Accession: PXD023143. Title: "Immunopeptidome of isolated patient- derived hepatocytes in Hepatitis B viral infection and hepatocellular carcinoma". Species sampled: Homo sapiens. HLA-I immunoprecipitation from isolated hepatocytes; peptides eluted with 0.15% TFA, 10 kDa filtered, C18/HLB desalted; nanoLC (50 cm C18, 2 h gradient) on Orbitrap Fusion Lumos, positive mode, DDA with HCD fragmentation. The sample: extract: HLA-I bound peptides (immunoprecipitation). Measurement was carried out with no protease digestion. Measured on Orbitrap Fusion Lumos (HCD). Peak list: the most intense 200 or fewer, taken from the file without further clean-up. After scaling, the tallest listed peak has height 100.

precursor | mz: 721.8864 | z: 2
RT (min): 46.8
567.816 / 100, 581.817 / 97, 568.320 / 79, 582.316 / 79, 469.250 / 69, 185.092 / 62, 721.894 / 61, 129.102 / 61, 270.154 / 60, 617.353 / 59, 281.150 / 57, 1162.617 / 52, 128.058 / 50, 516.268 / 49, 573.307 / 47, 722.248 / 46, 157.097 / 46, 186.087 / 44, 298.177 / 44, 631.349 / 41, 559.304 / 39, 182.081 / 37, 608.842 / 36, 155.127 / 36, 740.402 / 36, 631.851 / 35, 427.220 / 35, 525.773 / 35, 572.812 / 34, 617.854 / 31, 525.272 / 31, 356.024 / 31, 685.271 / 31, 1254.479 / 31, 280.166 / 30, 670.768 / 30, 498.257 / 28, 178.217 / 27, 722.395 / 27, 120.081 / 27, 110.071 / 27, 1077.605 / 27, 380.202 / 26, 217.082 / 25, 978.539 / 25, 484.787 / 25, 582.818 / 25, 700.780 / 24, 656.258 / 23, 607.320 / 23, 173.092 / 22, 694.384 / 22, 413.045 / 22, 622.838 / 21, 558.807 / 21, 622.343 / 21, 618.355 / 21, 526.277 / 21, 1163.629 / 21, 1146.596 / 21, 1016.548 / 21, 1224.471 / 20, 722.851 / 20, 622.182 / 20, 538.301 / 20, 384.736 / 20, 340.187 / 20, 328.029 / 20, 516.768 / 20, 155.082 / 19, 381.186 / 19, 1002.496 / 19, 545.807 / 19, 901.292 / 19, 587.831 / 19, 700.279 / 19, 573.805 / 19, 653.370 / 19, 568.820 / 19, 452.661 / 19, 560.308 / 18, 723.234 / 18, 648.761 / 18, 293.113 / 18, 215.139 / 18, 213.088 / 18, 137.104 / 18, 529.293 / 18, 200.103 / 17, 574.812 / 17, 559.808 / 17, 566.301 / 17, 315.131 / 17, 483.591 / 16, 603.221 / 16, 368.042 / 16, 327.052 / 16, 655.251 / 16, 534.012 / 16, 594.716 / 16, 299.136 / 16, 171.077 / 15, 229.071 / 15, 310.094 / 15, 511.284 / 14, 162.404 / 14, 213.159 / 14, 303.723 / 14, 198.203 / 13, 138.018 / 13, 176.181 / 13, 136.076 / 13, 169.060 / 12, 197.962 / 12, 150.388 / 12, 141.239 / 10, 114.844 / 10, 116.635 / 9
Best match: SPLEAHKANTLVY
Estimated confidence: firm
Modifications: none
Precursor error: +1.2 ppm
Bond coverage: 7 of 12
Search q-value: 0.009
Protein's organism: Homo sapiens
Marked peaks:
ion	m/z
b(11) 2+	581.817
b(11) 2+ iso1	582.316
b(2)	185.092
y(2)	281.150
b(11)	1162.617
b(10)-H2O 2+	516.268
y(10) 2+	573.307
a(2)	157.097
b(3)	298.177
b(12) 2+	631.349
y(1)	182.081
b(12) 2+ iso1	631.851
b(4)	427.220
b(10) 2+ iso1	525.773
b(11)-H2O 2+	572.812
b(10) 2+	525.272
b(3)-H2O	280.166
b(5)	498.257
Imm-H	110.071
b(11) 2+ iso2	582.818
b(12)-NH3 2+	622.838
b(12)-H2O 2+	622.343
b(10) 2+ iso2	526.277
b(11) iso1	1163.629
y(9)	1016.548
PLE internal	340.187
b(10)-H2O 2+ iso1	516.768
y(10) 2+ iso1	573.805
Imm-Y	136.076